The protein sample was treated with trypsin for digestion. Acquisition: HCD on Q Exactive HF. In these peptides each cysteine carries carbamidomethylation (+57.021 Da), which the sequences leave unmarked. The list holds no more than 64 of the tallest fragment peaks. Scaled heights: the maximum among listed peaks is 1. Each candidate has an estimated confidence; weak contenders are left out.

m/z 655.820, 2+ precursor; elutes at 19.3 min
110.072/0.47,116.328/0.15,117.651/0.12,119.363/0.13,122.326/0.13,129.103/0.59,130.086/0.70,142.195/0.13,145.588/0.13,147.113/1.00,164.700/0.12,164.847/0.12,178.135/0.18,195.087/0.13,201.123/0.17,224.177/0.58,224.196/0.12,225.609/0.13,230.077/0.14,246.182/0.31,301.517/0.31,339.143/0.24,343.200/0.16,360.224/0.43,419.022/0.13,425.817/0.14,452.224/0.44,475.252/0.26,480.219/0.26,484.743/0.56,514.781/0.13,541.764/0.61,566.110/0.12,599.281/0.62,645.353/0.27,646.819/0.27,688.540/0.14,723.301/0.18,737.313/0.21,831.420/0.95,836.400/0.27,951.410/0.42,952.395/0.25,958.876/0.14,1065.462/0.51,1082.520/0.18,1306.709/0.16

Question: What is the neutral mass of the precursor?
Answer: Multiplying (m/z − 1.00728) by 2 gives a neutral mass of 1309.625 Da.

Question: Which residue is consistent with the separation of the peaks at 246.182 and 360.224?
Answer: The gap is 114.042, which matches asparagine (N), residue mass 114.043.

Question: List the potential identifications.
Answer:
#1 IN[Deamidated]GGHGEAVDNVK - 0.99

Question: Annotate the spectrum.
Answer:
110.072  imm(H)
129.103  y1-H2O
130.086  y1-NH3
147.113  y1
195.087  GH internal
201.123  a2
230.077  DN internal
246.182  y2
343.200  y3-NH3
360.224  y3
452.224  a5
475.252  y4
480.219  b5
484.743  y9(2+)
541.764  y11(2+)
599.281  y12(2+)
645.353  y6
646.819  precursor-H2O(2+)
737.313  b8
831.420  y8
836.400  b9
951.410  b10
1065.462  b11
1082.520  y11